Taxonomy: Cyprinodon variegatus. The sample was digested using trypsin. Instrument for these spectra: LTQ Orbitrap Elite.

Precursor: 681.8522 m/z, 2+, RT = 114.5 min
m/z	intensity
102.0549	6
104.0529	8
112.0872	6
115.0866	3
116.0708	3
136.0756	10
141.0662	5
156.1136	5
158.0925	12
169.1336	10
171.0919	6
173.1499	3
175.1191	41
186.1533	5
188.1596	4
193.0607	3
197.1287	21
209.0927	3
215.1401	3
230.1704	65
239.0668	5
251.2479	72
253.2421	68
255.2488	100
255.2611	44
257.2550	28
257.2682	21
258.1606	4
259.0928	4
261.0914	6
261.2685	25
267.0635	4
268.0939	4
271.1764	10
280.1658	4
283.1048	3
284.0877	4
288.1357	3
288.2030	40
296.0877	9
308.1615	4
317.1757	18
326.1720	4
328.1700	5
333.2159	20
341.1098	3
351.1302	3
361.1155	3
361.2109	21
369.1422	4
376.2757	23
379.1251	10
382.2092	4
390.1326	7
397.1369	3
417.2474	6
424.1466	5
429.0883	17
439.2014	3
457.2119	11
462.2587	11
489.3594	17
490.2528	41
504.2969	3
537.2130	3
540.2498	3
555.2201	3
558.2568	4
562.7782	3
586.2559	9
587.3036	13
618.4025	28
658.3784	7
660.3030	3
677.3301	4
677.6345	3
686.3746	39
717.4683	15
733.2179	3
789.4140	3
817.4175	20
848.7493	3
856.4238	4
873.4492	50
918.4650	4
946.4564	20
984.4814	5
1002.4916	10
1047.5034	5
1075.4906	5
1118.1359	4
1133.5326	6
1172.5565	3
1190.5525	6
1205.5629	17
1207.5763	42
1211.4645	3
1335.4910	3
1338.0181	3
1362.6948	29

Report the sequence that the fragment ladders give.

The 2+ precursor at m/z 681.8522 corresponds to a neutral mass of 1361.690 Da.

We read the y series from the C-terminus, starting from water plus a proton (19.018):
y1 175.1191: +156.1013 = R
y2 288.2030: +113.0839 = L/I
y3 417.2474: +129.0444 = E
y5 677.3301: +260.0827 = maybe E + M; order not shown
y7 873.4492: +196.1191 = maybe P + V; order not shown
y8 1002.4916: +129.0424 = E
From the end of the y ladder to the whole peptide (MH+): 360.21 = M with the terminal +229.16

Reading from the N-terminal end, the b series starts at a proton (1.007):
b1 361.2109: +360.2036 = M with the terminal +229.16
b2 490.2528: +129.0419 = E
b3 587.3036: +97.0508 = P
b4 686.3746: +99.0710 = V
b5 817.4175: +131.0429 = M
b6 946.4564: +129.0389 = E
b7 1075.4906: +129.0342 = E
Going from the last b ion to the whole peptide (MH+ minus water): 269.20 = maybe L/I + R; order not shown

With a calculated mass of 1361.689 Da, (tmt)-MEPVMEELR is the matched peptide. Note that the steps do not separate L from I.

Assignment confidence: 99%
Fragment matches:
102.0549  Imm-E
104.0529  Imm-M
112.0872  Imm-R-NH3
158.0925  y1-NH3+
175.1191  y1+
230.1704  cleaved tag
271.1764  y2-NH3+
288.2030  y2+
308.1615  int EPV-H2O
326.1720  int EPV
328.1700  int PVM
333.2159  a1+
361.2109  b1+
390.1326  int MEE
417.2474  y3+
457.2119  int EPVM
462.2587  a2+
490.2528  b2+
586.2559  int PVMEE
587.3036  b3+
658.3784  a4+
660.3030  y5-NH3+
677.3301  y5+
686.3746  b4+
817.4175  b5+
856.4238  y7-NH3+
873.4492  y7+
918.4650  a6+
946.4564  b6+
984.4814  y8-H2O+
1002.4916  y8+
1047.5034  a7+
1075.4906  b7+
1362.6948  prec+